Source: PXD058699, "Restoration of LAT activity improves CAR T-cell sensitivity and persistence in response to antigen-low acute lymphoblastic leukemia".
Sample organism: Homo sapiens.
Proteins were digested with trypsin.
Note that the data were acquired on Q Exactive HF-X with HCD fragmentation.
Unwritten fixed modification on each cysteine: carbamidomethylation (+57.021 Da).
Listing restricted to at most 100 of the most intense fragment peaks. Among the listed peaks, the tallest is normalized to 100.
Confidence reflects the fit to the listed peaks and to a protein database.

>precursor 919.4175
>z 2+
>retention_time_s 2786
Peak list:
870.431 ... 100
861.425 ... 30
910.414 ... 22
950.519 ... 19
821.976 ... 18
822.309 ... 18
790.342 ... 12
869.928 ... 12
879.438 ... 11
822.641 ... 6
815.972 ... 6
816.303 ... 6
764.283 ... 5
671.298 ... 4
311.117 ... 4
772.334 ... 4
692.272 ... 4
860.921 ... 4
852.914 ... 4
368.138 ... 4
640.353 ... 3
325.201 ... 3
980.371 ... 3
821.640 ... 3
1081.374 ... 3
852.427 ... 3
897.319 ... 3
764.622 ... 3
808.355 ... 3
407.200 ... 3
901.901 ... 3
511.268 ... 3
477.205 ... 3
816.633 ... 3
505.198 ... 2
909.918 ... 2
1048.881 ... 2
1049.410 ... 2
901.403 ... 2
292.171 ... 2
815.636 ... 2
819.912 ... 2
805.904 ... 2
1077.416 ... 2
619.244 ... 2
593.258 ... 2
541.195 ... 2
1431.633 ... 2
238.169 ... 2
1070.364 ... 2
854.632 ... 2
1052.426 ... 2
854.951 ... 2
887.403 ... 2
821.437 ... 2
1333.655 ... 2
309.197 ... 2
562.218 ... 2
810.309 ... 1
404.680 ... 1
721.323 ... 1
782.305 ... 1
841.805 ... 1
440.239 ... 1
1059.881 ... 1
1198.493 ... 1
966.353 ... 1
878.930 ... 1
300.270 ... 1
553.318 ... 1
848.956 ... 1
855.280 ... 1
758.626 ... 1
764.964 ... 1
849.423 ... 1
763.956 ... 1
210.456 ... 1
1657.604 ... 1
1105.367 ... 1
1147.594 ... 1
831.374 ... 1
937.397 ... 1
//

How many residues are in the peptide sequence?
Length: 15 residues.

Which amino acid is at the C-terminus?
Arginine, i.e. R.

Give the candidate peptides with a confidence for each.
ER[+6.0201]DGEQS[+79.9663]PNVSLMQR[+6.0201]
Reliability: firm, 99%

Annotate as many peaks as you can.
m/z 870.431: precursor-H3PO4^2
m/z 910.414: precursor-H2O^2
m/z 950.519: y8
m/z 790.342: b7-H3PO4
m/z 640.353: y5
m/z 407.200: b3
m/z 292.171: b2
m/z 805.904: y14-H3PO4^2
m/z 593.258: b5
m/z 1431.633: y12
m/z 887.403: b8-H3PO4
m/z 1333.655: y12-H3PO4
m/z 309.197: y2
m/z 721.323: b6
m/z 440.239: y3
m/z 1198.493: b10
m/z 553.318: y4
m/z 1147.594: y10-H3PO4

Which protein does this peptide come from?
DDB1- and CUL4-associated factor 6 (DCAF6, Q58WW2), residues 330 to 344.

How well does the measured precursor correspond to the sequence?
By calculation the m/z is 919.4187, which means an error of -1.3 ppm.

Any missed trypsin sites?
Missed sites: 0.